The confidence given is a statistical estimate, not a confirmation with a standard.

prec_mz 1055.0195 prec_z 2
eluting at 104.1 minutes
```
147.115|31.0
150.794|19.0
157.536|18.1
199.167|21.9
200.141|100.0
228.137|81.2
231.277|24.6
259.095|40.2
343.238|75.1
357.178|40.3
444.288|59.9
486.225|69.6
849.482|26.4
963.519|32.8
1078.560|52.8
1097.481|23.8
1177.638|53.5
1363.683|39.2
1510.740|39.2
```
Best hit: NIEELM(+15.99)DAVDNYIETPVK 99%
Chemical formula: C91H145N21O34S | Monoisotopic mass: 2107.9984 Da | Error: +12.4 ppm | Explained intensity: 87% | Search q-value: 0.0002
Explained peaks: 147.12: y1; 200.14: a2; 228.14: b2; 259.10: int(EE); 343.24: y3; 357.18: b3; 444.29: y4; 486.23: b4; 849.48: y7; 963.52: y8; 1078.56: y9; 1177.64: y10; 1363.68: y12; 1510.74: y13

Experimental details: Protease for the digest: trypsin. Instrument used: Orbitrap Fusion. Fragmentation used: HCD.